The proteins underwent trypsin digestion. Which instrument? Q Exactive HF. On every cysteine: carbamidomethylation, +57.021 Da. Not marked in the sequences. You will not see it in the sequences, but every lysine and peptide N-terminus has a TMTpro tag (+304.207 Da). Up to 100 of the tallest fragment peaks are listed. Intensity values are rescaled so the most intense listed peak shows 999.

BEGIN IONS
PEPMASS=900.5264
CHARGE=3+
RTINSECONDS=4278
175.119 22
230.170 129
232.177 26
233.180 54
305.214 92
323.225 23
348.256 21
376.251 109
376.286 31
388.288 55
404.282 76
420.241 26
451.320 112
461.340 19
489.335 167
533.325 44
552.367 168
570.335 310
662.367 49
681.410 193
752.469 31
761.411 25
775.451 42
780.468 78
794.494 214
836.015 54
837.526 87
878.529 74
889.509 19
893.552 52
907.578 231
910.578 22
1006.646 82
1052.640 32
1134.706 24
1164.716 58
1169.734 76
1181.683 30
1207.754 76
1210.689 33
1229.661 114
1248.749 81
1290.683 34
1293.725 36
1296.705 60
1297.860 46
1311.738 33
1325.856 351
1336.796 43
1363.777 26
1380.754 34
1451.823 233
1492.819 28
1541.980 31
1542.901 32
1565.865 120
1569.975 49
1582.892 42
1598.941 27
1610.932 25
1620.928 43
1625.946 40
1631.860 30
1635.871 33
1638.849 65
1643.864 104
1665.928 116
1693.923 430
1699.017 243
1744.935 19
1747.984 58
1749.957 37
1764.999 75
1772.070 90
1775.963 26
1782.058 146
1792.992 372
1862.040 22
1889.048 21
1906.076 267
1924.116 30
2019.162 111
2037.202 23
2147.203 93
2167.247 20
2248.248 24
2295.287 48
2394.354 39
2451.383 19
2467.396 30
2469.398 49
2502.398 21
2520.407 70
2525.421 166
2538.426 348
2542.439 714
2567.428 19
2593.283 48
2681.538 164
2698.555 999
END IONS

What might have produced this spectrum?
  VEELKEDNQVLLETK [very high]

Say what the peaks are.
305.214 = tag ion, 376.286 = a1, 404.282 = b1, 451.320 = y1, 533.325 = b2, 552.367 = y2, 662.367 = b3, 681.410 = y3, 775.451 = b4, 794.494 = y4, 907.578 = y5, 1006.646 = y6, 1134.706 = y7, 1207.754 = b5, 1248.749 = y8, 1336.796 = b6, 1363.777 = y9, 1451.823 = b7, 1492.819 = y10, 1565.865 = b8, 1665.928 = a9, 1693.923 = b9, 1764.999 = a10, 1775.963 = b10-NH3, 1792.992 = b10, 1889.048 = b11-NH3, 1906.076 = b11, 2019.162 = b12, 2167.247 = y13

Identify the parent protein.
Coiled coil domain containing 88A (Ccdc88a, A0ABK0LW68), residues 346 to 360.